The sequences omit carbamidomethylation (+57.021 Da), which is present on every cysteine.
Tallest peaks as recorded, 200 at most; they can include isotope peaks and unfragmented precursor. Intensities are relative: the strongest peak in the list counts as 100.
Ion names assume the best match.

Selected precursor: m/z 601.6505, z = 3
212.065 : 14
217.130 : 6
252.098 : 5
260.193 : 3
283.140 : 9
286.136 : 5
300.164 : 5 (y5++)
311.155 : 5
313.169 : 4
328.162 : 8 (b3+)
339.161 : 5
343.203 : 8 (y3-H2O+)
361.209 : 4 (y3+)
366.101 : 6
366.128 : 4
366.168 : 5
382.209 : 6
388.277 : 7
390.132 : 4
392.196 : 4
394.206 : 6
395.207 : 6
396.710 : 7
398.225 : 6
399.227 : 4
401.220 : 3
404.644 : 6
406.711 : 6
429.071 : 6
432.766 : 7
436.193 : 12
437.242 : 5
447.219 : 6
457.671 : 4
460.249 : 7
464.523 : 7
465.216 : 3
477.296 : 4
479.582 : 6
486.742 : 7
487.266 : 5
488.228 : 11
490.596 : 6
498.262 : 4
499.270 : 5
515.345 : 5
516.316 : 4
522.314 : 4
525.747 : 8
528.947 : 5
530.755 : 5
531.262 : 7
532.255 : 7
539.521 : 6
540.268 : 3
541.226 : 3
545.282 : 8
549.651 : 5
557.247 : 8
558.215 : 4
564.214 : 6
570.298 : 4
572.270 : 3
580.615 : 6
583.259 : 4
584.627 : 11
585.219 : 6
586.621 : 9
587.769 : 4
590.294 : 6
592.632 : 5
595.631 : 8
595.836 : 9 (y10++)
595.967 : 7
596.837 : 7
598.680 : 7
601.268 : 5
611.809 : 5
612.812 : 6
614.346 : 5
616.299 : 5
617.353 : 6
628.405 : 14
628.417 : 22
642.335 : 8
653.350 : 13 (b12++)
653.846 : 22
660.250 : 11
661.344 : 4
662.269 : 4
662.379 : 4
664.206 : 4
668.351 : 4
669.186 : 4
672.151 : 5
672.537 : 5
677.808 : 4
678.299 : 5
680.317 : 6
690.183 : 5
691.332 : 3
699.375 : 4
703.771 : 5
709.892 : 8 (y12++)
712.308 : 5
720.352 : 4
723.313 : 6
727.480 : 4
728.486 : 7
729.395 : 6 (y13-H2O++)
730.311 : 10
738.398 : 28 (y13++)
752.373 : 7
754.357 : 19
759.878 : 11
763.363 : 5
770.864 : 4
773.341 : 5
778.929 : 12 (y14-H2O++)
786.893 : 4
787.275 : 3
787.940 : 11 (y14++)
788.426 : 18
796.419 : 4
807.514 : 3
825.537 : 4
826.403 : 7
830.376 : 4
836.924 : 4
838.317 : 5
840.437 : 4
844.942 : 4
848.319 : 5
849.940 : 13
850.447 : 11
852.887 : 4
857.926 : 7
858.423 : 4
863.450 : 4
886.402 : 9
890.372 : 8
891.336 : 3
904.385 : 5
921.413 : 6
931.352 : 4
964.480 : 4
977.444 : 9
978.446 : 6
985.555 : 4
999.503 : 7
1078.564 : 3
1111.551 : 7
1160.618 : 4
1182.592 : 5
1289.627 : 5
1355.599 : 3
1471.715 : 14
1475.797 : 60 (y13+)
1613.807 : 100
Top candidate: NNVGLDLLDHLTHN(+0.98)VK
Chance of being right: 0.40
Alternative assignments: none
Precursor neutral mass: 1801.930 Da

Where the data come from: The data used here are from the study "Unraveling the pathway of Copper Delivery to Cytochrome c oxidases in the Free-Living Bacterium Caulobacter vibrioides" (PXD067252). The biological source of the sample is Caulobacter vibrioides NA1000. The digesting enzyme was trypsin. Run on timsTOF Pro.